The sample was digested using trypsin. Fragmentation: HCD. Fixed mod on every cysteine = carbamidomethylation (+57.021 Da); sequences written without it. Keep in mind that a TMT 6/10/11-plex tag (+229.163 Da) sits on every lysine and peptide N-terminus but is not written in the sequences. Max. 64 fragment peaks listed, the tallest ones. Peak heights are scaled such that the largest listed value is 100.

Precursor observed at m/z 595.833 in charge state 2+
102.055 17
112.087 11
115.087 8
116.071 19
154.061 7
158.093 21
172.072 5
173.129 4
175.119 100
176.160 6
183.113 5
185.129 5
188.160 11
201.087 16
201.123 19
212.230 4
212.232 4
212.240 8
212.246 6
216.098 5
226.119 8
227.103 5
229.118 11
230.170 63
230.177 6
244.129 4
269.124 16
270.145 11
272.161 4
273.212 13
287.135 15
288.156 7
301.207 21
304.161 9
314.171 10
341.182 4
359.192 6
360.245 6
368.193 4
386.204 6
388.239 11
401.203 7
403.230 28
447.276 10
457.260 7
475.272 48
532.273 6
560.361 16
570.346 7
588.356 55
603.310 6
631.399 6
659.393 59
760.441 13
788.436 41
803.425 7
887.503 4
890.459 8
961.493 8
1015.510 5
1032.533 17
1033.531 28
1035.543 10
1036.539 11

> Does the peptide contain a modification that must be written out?
Modifications to report: none.

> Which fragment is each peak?
y1 at 175.119, y2 at 304.161, y3 at 403.230, y4 at 532.273, y5 at 603.310, y7 at 803.425, y8 at 890.459, b1 at 301.207, b2 at 388.239, b3 at 475.272, b4 at 588.356, b5 at 659.393, b6 at 788.436, b7 at 887.503, y1-NH3 at 158.093, y2-NH3 at 287.135, y3-NH3 at 386.204, b3-H2O at 457.260, b4-H2O at 570.346, a1 at 273.212, a2 at 360.245, a3 at 447.276, a4 at 560.361, a5 at 631.399, a6 at 760.441, int. SL-CO at 173.129, int. SL-H2O at 183.113, int. LA at 185.129, int. AE at 201.087, int. SL at 201.123, int. EV at 229.118, int. SSL-H2O at 270.145, int. SLA at 272.161, int. SSL at 288.156, int. LAE at 314.171, int. SSLA at 359.192, int. SLAE at 401.203, immonium E at 102.055, immonium R-NH3 at 112.087, tag ion at 230.170

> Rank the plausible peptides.
ASSLAEVER (prob. 0.99)

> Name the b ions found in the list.
b1, b2, b3, b4, b5, b6 and b7.